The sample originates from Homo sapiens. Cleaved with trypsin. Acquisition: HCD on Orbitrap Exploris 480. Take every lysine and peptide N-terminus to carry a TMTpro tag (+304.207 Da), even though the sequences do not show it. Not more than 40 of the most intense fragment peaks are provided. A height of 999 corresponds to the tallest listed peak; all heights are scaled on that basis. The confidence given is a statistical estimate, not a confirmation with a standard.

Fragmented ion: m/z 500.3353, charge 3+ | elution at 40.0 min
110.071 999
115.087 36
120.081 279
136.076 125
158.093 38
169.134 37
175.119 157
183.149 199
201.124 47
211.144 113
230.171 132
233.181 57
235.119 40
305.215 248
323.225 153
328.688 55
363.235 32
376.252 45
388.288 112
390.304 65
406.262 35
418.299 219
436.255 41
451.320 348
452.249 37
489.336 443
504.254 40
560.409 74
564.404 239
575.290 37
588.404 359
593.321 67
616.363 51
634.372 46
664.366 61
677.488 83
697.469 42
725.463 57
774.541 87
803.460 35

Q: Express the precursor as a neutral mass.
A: Neutral mass = 3 × (m/z − 1.00728) = 1497.984 Da.

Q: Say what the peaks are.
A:
  110.071 immonium H
  183.149 internal PL-CO
  211.144 internal PL
  235.119 internal HP
  305.215 cleaved tag
  363.235 b4^2
  390.304 a1
  418.299 b1
  451.320 y1
  489.336 b2
  560.409 a3
  564.404 y2
  588.404 b3
  677.488 y3
  697.469 a4
  725.463 b4
  774.541 y4

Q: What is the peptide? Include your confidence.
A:
1. LAVHPLLK: 99%

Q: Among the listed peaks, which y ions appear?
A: y1, y2, y3 and y4.

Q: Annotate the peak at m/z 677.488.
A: The peak at m/z 677.488 is y3: the last 3 residues (LLK), charge 1+.

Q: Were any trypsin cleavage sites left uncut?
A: No missed sites.

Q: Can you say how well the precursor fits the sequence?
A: Calculation gives m/z 500.3370, hence an error of -3.4 ppm.